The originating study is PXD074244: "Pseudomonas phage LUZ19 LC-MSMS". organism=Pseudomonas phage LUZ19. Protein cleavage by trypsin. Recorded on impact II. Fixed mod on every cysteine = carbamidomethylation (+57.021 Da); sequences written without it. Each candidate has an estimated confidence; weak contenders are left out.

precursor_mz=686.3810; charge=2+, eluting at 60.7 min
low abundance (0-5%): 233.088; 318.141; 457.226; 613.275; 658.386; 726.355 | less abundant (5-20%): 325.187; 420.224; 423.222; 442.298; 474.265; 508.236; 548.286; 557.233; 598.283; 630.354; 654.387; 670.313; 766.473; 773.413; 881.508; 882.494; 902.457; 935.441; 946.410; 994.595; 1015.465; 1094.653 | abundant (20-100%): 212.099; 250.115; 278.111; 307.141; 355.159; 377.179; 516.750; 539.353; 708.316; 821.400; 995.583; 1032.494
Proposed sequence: NYVLDIN[Deamidated]PPVVK (probable)
Calculated mass: 1370.7446 Da
Cleavages seen: 6 of 11
Protein: Tail fibre protein (gp40, A9J7D0)
Marked peaks: y_5 539.353, a_2 250.115, b_3 377.179, b_2 278.111, y_9 995.583, y_8 882.494, y_10 1094.653, internal IN[Deamidated]PP 423.222, y_6 654.387, y_4 442.298, internal LDIN[Deamidated] 457.226